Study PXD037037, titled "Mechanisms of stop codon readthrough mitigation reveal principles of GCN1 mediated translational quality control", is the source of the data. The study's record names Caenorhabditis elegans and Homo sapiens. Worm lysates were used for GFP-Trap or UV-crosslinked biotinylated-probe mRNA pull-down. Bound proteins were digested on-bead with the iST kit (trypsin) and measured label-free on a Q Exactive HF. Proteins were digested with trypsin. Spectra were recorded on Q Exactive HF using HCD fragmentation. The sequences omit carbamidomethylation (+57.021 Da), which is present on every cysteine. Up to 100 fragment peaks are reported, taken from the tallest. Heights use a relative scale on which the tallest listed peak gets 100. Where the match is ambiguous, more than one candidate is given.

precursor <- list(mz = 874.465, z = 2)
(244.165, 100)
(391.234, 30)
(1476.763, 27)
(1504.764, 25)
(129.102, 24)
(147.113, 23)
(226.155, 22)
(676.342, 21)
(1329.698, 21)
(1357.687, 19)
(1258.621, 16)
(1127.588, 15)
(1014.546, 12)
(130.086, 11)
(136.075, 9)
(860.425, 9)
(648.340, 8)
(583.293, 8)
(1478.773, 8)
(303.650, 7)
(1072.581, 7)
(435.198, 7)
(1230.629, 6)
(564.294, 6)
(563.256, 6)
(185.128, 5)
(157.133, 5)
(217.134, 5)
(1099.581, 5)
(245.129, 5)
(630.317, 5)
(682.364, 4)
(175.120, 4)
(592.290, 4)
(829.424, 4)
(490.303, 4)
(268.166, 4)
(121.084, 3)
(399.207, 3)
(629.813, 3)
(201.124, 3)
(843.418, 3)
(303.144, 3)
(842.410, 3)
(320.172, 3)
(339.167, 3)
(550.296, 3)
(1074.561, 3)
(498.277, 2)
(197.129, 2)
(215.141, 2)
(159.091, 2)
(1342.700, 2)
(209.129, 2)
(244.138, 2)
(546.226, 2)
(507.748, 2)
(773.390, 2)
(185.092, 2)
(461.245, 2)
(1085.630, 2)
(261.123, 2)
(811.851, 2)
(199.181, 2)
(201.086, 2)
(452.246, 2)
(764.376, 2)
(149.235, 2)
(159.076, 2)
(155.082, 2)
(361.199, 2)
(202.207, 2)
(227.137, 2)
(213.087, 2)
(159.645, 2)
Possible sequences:
#1 YRDQIPSPGLMVFPK (confidence 0.99)
Modifications: none | Formula: C81H126N20O21S | Bond coverage: 12 of 14 | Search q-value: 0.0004 | Species: Homo sapiens
What each peak is:
y1-H2O: 129.102
y1-NH3: 130.086
imm Y: 136.075
y1: 147.113
PG internal: 155.082
PS internal: 185.092
FP-CO internal: 217.134
y2-H2O: 226.155
y2-NH3: 227.137
y2: 244.165
FP internal: 245.129
PGL internal: 268.166
b2-NH3: 303.144
b2: 320.172
PSPG internal: 339.167
y3: 391.234
PGLM internal: 399.207
b3: 435.198
y4: 490.303
PGLMV internal: 498.277
b9^2: 507.748
b4-NH3: 546.226
b4: 563.256
b10^2: 564.294
PSPGLM internal: 583.293
b11^2: 629.813
b11^2 iso1: 630.317
b5: 676.342
b6: 773.390
b7-H2O: 842.410
b7: 860.425
y10: 1072.581
a10: 1099.581
b10: 1127.588
a11: 1230.629
b11: 1258.621
a12: 1329.698
b12: 1357.687
a13: 1476.763
b13: 1504.764